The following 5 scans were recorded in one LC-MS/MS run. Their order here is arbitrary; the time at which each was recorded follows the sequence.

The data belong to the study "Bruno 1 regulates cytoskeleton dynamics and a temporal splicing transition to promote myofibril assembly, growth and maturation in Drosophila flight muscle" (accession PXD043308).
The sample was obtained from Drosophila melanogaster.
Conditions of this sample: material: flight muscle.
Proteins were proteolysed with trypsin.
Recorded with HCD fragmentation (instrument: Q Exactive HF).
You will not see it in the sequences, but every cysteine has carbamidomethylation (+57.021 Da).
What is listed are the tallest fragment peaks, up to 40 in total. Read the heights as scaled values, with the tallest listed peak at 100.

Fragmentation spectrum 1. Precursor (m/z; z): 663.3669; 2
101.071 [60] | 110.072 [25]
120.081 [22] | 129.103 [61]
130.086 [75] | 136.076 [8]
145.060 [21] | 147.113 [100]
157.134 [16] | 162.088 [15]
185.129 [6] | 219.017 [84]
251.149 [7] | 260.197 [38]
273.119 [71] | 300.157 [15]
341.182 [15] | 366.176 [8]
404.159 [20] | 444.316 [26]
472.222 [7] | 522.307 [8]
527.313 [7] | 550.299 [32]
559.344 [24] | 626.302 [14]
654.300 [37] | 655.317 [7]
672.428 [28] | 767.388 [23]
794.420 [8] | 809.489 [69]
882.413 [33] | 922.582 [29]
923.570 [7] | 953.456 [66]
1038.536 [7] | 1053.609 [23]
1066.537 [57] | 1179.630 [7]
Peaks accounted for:
101.071,Q immonium
110.072,H immonium
129.103,y1-18
130.086,y1-17
145.060,b2
147.113,y1
157.134,int AL-28
185.129,int AL
251.149,int LH
260.197,y2
273.119,b3
300.157,int IDA
366.176,int HID
404.159,b4
444.316,y4
527.313,y9(2+)
559.344,y5
654.300,b6
672.428,y6
767.388,b7
809.489,y7
882.413,b8
922.582,y8
953.456,b9
1038.536,a10
1053.609,y9
1066.537,b10
1179.630,b11
Top candidate: SGQMLHIDALIK 0.99
tR = 56.6 min

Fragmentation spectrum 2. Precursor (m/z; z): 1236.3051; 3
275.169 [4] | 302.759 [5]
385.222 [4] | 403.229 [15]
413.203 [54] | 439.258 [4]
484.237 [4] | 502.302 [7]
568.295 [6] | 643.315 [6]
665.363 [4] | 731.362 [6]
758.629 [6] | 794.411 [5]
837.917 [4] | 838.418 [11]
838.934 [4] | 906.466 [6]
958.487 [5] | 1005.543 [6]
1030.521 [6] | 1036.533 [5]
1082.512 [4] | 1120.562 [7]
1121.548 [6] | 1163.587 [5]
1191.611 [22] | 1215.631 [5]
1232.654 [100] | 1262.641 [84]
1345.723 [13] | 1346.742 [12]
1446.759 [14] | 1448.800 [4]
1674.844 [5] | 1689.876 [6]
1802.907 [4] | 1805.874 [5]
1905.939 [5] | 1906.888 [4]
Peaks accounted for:
275.169,y3
385.222,y4-18
403.229,y4
413.203,int PSLD
439.258,int PVLE
502.302,y5
568.295,y10(2+)
643.315,int PSLDMV
665.363,y6
731.362,int PVLEEY
794.411,y7
837.917,b16(2+)
906.466,b8
1005.543,b9
1036.533,y9
1120.562,b10
1191.611,b11
1215.631,y11-17
1232.654,y11
1262.641,b12
1345.723,y12
1446.759,y13
1674.844,b16
1689.876,y15
1805.874,b17
Top candidate: VDVLQVHDVDAAPSLDMVLNETIPVLEEYVQAGK 0.99
tR = 93.6 min

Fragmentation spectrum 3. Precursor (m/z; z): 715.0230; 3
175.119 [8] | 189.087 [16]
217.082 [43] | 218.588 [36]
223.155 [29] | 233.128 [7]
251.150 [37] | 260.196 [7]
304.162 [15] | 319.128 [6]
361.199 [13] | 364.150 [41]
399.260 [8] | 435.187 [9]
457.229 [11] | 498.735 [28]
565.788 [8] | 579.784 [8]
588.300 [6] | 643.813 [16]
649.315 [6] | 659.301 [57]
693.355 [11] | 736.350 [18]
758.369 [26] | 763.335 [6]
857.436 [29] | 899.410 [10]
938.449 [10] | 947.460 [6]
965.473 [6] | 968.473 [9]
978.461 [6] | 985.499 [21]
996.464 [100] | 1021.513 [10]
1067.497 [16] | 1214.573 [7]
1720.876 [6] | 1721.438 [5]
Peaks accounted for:
175.119,y1
223.155,a2
251.150,b2
304.162,y2
361.199,b6(2+)
579.784,b10(2+)
643.813,b11(2+)
659.301,y5
693.355,b12(2+)
758.369,y6
857.436,y7
938.449,y16-17(2+)
947.460,b8-17
968.473,y8-17
985.499,y8
1021.513,b9
Top candidate: HLQQLTENGHQVVPEEER 0.99
Likely interfering peptide: SEFAPYSSEQASK/2 at m/z 715.82, with b2 217.082, b3 364.150, b4 435.187, y6 649.315, y7 736.350, y8 899.410, y9 996.464, y10 1067.497, y11 1214.573
tR = 41.4 min

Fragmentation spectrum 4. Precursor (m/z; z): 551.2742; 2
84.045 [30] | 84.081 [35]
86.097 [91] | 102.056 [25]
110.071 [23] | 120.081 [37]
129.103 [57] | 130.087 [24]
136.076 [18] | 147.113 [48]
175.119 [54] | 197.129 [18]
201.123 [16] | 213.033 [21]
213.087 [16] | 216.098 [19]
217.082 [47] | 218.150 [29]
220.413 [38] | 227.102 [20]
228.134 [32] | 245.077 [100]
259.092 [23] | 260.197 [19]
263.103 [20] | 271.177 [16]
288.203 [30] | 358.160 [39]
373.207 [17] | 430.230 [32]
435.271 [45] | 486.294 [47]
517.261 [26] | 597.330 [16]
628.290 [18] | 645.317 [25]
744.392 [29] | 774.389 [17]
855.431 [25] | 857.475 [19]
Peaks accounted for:
84.045,E-18 immonium
84.081,K-17 immonium
86.097,L/I immonium
102.056,E immonium
129.103,y1-18
130.087,y1-17
147.113,y1
201.123,y2-17
213.087,int PD
216.098,int QS
217.082,a2
218.150,y2
228.134,int VQ
245.077,b2
358.160,b3
430.230,y4
517.261,y5
628.290,y6-17
645.317,y6
744.392,y7
857.475,y8
Top candidate: DELVQSPDAK 0.99
tR = 36.5 min

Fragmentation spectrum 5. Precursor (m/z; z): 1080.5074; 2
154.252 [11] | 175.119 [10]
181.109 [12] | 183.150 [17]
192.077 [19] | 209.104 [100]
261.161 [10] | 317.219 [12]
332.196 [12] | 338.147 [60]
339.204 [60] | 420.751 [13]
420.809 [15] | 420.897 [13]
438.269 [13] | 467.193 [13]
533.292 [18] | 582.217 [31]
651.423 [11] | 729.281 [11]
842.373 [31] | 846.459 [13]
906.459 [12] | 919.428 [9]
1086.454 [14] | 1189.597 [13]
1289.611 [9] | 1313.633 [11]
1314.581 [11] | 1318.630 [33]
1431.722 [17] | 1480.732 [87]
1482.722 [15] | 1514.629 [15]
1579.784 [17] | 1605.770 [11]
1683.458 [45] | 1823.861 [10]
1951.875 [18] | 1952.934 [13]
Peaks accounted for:
181.109,a2
209.104,b2
261.161,int FL
317.219,y3
338.147,b3
467.193,b4
533.292,y5
582.217,b5
729.281,b6
842.373,b7
846.459,y8
1189.597,y11
1318.630,y12
1431.722,y13
1514.629,b13
Top candidate: AHEEDFLEDDIAELSEAVK 0.99
tR = 75.5 min